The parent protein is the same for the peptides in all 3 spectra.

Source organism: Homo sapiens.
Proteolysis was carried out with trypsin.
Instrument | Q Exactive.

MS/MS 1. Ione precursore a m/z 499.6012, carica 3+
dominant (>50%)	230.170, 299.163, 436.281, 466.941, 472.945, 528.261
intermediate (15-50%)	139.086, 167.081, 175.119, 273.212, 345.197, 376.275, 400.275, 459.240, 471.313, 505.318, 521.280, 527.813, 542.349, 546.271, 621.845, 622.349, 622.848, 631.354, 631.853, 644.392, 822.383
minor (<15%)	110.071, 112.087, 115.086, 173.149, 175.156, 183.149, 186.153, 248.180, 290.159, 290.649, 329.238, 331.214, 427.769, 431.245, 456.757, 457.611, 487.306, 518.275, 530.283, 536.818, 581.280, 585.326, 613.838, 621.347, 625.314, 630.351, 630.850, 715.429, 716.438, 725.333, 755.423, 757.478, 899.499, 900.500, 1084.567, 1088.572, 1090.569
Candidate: [TMT6plex]-DNS[Phospho]PLREK[TMT6plex]
Confidence: 0.99
Peak assignments: 112.087 is imm(R-NH3); 230.170 is intact tag; 331.214 is y3++; 345.197 is b1; 376.275 is y1; 427.769 is y5-NH3++; 431.245 is a2; 436.281 is y5++; 459.240 is b2; 466.941 is parent-H3PO4+++; 487.306 is y2-H2O; 505.318 is y2; 527.813 is y7-H3PO4++; 528.261 is b3-H3PO4; 625.314 is b4-H3PO4; 644.392 is y3-NH3; 757.478 is y4-NH3

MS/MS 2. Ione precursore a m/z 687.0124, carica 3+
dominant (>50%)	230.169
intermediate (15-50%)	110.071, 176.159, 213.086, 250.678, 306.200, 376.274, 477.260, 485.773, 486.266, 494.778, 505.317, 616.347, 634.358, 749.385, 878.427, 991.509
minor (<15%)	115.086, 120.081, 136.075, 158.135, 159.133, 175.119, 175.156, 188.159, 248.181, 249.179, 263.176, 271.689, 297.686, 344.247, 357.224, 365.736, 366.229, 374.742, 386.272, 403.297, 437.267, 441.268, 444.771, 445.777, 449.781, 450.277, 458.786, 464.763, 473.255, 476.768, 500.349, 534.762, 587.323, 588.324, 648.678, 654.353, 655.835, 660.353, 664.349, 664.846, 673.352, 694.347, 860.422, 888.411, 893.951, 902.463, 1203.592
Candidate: [TMT6plex]-RRS[Phospho]FPDIEDEEK[TMT6plex]
Confidence: 0.99
Peak assignments: 120.081 is imm(F); 230.169 is intact tag; 263.176 is b2-NH3++; 271.689 is b2++; 306.200 is b3-H3PO4++; 376.274 is y1; 386.272 is b1; 485.773 is b6-H3PO4++; 505.317 is y2; 534.762 is b6++; 616.347 is y3-H2O; 634.358 is y3; 654.353 is parent-H3PO4+++; 664.349 is b9-H3PO4++; 664.846 is b9-H3PO4++ isotope; 749.385 is y4; 860.422 is y5-H2O; 878.427 is y5; 991.509 is y6; 1203.592 is y8

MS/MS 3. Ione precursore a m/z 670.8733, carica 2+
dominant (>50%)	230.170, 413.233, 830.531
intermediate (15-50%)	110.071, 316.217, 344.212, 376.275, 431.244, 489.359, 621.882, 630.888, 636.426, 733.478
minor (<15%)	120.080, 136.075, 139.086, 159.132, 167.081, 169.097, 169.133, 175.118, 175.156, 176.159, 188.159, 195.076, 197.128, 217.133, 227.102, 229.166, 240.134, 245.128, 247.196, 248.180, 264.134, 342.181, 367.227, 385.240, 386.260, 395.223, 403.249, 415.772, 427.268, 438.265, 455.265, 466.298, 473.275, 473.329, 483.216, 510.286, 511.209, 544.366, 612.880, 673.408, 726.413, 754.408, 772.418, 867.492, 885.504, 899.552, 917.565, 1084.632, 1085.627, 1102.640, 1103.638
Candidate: [TMT6plex]-NS[Phospho]PPFLK[TMT6plex]
Confidence: 0.99
Peak assignments: 120.080 is imm(F); 217.133 is int. PF-CO; 230.170 is intact tag; 245.128 is int. PF; 316.217 is a1; 342.181 is int. PPF; 344.212 is b1; 376.275 is y1; 413.233 is b2-H3PO4; 415.772 is y5++; 455.265 is int. PPFL; 483.216 is a2; 489.359 is y2; 510.286 is b3-H3PO4; 511.209 is b2; 621.882 is parent-H3PO4++; 636.426 is y3; 733.478 is y4; 754.408 is b5-H3PO4; 830.531 is y5; 867.492 is b6-H3PO4; 899.552 is y6-H3PO4

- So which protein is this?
  Zinc finger protein 318 (ZNF318, Q5VUA4).